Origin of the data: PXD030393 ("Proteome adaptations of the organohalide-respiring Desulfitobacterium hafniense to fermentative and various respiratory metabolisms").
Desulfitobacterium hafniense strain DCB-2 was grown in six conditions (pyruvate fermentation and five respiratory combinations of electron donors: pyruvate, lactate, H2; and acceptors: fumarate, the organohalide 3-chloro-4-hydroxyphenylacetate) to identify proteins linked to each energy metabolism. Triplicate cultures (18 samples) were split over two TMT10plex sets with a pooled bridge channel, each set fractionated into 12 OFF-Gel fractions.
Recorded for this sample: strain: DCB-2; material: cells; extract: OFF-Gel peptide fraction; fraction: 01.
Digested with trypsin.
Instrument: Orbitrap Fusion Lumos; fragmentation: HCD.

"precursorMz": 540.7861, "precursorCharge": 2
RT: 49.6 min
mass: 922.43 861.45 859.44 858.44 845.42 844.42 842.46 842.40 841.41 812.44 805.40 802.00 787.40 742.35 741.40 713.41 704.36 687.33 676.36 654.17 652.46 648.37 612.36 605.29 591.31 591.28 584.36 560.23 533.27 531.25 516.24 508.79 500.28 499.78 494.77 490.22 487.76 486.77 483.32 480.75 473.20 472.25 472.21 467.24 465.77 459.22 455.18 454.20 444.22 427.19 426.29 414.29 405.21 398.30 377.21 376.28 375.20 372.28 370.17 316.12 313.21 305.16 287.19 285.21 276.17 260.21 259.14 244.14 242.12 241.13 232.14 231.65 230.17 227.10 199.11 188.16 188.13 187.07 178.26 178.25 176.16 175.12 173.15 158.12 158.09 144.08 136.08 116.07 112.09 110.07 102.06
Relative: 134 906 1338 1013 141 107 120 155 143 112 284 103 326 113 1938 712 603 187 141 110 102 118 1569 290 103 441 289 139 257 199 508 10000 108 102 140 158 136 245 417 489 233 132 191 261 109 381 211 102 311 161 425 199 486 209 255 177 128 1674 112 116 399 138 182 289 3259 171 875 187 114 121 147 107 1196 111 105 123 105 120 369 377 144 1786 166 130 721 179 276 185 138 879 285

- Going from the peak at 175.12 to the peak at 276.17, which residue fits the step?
  A residue mass of 101.05, that of threonine (T), matches the observed gap of 101.05.

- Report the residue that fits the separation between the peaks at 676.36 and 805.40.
  That is a gap of 129.04, so it matches glutamate (E) (residue mass 129.04).

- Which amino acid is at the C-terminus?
  Arginine, symbol R.

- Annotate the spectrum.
  175.12 y1 +R
276.17 y2 +T
405.21 y3 +E
591.28 y5 +GE
704.36 y6 +I
377.21 b1 +[+229.1629]-M[+15.9949]
676.36 b4 +IGE
805.40 b5 +E
158.09 y1-17
259.14 y2-17
516.24 y4-18
687.33 y6-17
426.29 b2-64
483.32 b3-64
612.36 b4-64
741.40 b5-64
787.40 b5-18
648.37 a4
508.79 parent-64(2+)
316.12 internal GEE
102.06 immonium E
112.09 immonium R-17
230.17 whole tag

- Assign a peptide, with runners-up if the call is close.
  [+229.1629]-M[+15.9949]IGEETR (prob. 0.98)

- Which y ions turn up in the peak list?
  y1, y2, y3, y5 and y6.

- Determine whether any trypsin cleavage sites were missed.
  None.

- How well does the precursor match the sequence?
  +8.5 ppm, based on a calculated m/z of 540.7815.